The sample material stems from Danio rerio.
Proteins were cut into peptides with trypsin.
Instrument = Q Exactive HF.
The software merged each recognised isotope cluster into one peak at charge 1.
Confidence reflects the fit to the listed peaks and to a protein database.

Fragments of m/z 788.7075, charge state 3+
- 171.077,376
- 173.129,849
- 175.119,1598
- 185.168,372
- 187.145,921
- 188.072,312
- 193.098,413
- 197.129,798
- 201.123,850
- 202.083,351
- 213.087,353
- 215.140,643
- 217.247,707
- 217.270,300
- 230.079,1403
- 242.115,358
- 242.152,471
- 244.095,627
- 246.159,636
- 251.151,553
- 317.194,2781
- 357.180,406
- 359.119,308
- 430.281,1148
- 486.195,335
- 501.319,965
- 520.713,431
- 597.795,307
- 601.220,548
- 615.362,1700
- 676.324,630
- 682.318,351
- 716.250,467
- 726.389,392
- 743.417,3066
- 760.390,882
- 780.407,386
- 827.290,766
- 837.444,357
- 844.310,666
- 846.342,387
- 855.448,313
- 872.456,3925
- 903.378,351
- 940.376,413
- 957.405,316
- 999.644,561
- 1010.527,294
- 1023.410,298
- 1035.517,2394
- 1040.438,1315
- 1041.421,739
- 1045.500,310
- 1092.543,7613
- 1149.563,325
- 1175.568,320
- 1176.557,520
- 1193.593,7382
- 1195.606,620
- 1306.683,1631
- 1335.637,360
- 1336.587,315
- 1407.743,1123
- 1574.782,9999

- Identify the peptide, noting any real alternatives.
  NDENQDQITITGYEQNAIAAR - very strong, 99%

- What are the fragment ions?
  1092.543 (y10), 1193.593 (y11), 872.456 (y8), 743.417 (y7), 317.194 (y3), 1035.517 (y9), 615.362 (y6), 1306.683 (y12), 175.119 (y1), 230.079 (b2), 1040.438 (b9-H2O), 430.281 (y4), 1407.743 (y13), 501.319 (y5), 187.145 (int IT-CO), 197.129 (int IT-H2O), 827.290 (b7-NH3), 1041.421 (b9-NH3), 844.310 (b7), 215.140 (int IT), 246.159 (y2), 244.095 (int EN), 601.220 (b5), 1176.557 (y11-NH3), 242.152 (int QI), 716.250 (b6), 940.376 (b8-NH3), 357.180 (int DQI), 726.389 (y7-NH3), 202.083 (a2), 486.195 (int NQDQ), 1175.568 (y11-H2O), 957.405 (b8), 855.448 (y8-NH3), 359.119 (b3)

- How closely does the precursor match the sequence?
  Theoretical m/z 788.7069; mass error +0.7 ppm.

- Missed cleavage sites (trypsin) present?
  No missed sites.

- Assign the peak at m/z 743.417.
  Ion: y7. m/z: 743.417. Corresponds to the last 7 residues (QNAIAAR), charge 1+.

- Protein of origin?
  Vigilin (hdlbpa, A0A8M2BDG6), residues 1091 to 1111.